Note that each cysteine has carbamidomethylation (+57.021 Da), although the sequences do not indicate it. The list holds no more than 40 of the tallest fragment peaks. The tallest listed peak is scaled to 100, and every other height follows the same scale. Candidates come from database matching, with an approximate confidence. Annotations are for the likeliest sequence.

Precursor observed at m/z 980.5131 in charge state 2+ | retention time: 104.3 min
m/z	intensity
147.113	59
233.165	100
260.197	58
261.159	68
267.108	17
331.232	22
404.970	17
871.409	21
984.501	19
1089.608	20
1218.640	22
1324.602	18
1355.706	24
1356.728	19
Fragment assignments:
  147.113 y1+
  260.197 y2+
  331.232 y3+
  1089.608 y10+
  1218.640 y11+
  1355.706 y12+
  261.159 b2+
  871.409 b7+
  984.501 b8+
  233.165 a2+
  267.108 int HE
Peptide call: FIASWHELQETVSTALK (99%)
Modified residues: none
Calculated mass: 1959.0102 Da
Matched intensity: 89%

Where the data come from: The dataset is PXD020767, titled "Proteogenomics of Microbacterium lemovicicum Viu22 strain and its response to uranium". The sample is from Microbacterium sp. LEw-1055. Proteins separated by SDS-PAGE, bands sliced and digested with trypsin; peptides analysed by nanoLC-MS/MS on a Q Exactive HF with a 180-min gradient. Sample conditions: strain: Viu22. Peptides were generated by digestion with trypsin. Spectrometer: Q Exactive HF.